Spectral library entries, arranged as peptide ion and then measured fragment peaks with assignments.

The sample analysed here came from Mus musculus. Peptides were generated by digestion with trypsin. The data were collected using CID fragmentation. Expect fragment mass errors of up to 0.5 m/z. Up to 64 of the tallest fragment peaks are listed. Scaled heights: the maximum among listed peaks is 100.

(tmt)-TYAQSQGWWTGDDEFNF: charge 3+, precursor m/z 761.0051
280.10 11
347.29 5
433.18 28
445.83 10
454.80 8
483.26 27 b7++
504.22 18
562.30 19
562.95 11
565.16 12 b3+
576.43 73 b8++
610.99 6
617.30 5
655.31 8
661.98 7
668.01 6
669.10 45
669.81 47 b9++
671.11 5 y5+
693.17 22 b4+
694.32 12 b4+ M+1
700.24 17
706.49 11
711.09 21
720.00 100 b10++
739.59 37
743.40 8
746.18 12
749.23 34
780.13 8 b5+
786.15 6 y6+
804.41 7
806.34 6
825.13 5 y7-H2O+
826.12 6 y7-NH3+
832.56 14
833.23 23
843.07 40 y7+
844.01 30
851.04 5
862.66 5
863.45 5
889.44 36
890.27 6
908.14 15 b6+
909.28 13
919.60 9
925.20 60
928.02 29 b14++
944.06 37 y8+
945.19 33
965.32 27 b7+
966.33 12 b7+ M+1
992.59 15
1001.74 21 b15++
1049.70 24
1050.57 17
1057.98 5
1059.16 39
1130.21 33 y9+
1131.27 25 y9+ M+1
1151.23 21 b8+
1152.30 16 b8+ M+1
1337.35 5 b9+
Posterior probability: 99%

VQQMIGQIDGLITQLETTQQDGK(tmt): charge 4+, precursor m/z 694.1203
335.19 100
338.76 8
376.23 17 y1+
377.22 8
405.13 10
433.21 36 y2+
434.30 8 y2+ M+1
450.17 19
473.24 8
490.18 8
503.91 13
548.33 20 y3+
568.26 12
592.28 18 b11++
600.12 12 b5+
605.07 10
614.56 10
616.23 11
625.01 16
633.90 12
637.57 12
639.23 7 b6-H2O+
645.43 8
648.85 29 b12++
651.89 11
654.33 9
655.23 8
659.37 13
661.83 15
666.12 7
667.26 8
668.12 8
672.37 13
673.53 10
674.59 9
676.16 54 y4+
677.34 32
679.42 9
680.52 28
682.13 14
685.48 58
688.07 11
731.10 10
731.96 10
736.08 8
739.19 18
739.87 15
742.62 8
754.43 10
774.98 10
787.59 10
795.58 8
796.35 12
800.54 8
804.29 9 y5+
810.56 9
812.42 11
820.18 19 b15++
824.38 8
852.88 8
862.13 7
871.06 8
976.27 10
983.37 15
Posterior probability: 99%

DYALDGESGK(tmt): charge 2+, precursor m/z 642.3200
230.25 2
251.14 3 a2+
279.13 4 b2+
350.12 17 b3+
376.23 16 y1+
377.17 3 y1+ M+1
433.24 24 y2+
434.14 2 y2+ M+1
435.12 2
458.67 2
463.19 12 b4+
467.82 10 y7++
494.28 2
502.26 2
503.29 16 y8++ or y3-NH3+
520.31 40 y3+
521.39 2 y3+ M+1
542.17 3
578.18 14 b5+
579.17 2 b5+ M+1
594.82 2
599.28 2
601.23 12
606.30 2
607.13 100 a6+
609.88 4
610.50 4
620.33 3
621.15 2
624.16 3
629.92 1
630.99 2
632.07 2
633.33 38 parent-H2O++
635.05 3 b6+
635.99 2 b6+ M+1
649.22 5 y4+
678.57 2
706.22 19 y5+
707.23 3 y5+ M+1
722.05 2
736.26 2
746.20 5 b7-H2O+
764.18 26 b7+
765.25 3 b7+ M+1
783.17 1
803.26 2 y6-H2O+
821.23 26 y6+
822.33 3 y6+ M+1
833.26 3 b8-H2O+
851.20 19 b8+
852.32 2 b8+ M+1
890.23 2 b9-H2O+
907.23 2
908.22 10 b9+
909.29 2 b9+ M+1
934.33 7 y7+
953.07 2
1005.56 2
1054.25 2
1125.41 2
1126.54 3
1127.53 2
1129.32 2
Posterior probability: 99%

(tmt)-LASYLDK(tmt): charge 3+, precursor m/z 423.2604
229.14 3
230.14 1
246.20 5 y2++
302.61 21 y3++
303.30 4
318.77 1
323.79 2 b4-H2O++
332.72 5 b4++
375.39 2
376.21 12 y1+
377.10 2 y1+ M+1
380.25 2
384.38 1
389.27 100 b5++
390.49 1
391.99 2
395.08 1
405.09 4
408.14 1
409.08 1
414.31 7 b2+
417.23 8 parent-H2O+++
446.80 10 b6++
473.14 1
490.10 2
491.19 64 y2+
492.28 8 y2+ M+1
501.20 2
604.32 3 y3+
663.52 3
664.24 32 b4+
665.19 9 b4+ M+1
666.20 1
777.21 2
Posterior probability: 85%